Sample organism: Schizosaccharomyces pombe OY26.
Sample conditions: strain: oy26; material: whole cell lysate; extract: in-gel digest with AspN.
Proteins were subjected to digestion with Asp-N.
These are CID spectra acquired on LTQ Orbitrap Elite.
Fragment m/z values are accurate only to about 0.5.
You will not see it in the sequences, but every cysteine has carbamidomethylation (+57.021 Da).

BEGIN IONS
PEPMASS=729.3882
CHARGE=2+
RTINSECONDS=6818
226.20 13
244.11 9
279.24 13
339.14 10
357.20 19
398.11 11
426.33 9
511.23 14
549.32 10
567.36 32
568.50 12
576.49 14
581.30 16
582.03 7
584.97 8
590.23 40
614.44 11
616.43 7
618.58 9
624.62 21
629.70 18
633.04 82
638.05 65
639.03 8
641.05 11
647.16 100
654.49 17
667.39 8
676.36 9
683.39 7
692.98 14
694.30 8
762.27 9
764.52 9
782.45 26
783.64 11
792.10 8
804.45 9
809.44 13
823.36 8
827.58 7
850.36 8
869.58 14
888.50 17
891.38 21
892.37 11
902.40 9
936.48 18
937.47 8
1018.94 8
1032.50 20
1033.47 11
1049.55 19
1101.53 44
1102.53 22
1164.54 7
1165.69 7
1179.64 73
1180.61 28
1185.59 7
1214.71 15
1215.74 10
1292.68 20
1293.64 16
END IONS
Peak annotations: y2 +IF at 279.24, y5 +SYF at 676.36, y6 +Q at 804.45, y7 +S at 891.38, y9 +PL at 1101.53, y10 +L at 1214.71, b2 +DK at 244.11, b3 +L at 357.20, b5 +PL at 567.36, b6 +S at 654.49, b7 +Q at 782.45, b8 +S at 869.58, b9 +Y at 1032.50, b10 +F at 1179.64, b10++ at 590.23, b11 +I at 1292.68, b11++ at 647.16, b2-H2O at 226.20, b3-H2O at 339.14, b5-H2O at 549.32, b7-H2O at 764.52, y3 or a4 at 426.33, b5 isotope at 568.50, b7 isotope at 783.64, y7 isotope at 892.37, b9 isotope at 1033.47, y9 isotope at 1102.53, b10 isotope at 1180.61, y10 isotope at 1215.74, b11 isotope at 1293.64
What it could be: {"DKLPLSQSYFIF": 0.99}
PTMs: none; Molecular formula: C71H104N14O19; Theoretical neutral mass: 1456.7602 Da; Mass error: +1.1 ppm; Share of listed intensity explained: 57%; Bond coverage: 9 of 11; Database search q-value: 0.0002; Source protein: Urease (ure1, O00084); Position in protein: 824-835; Taxon: Schizosaccharomyces pombe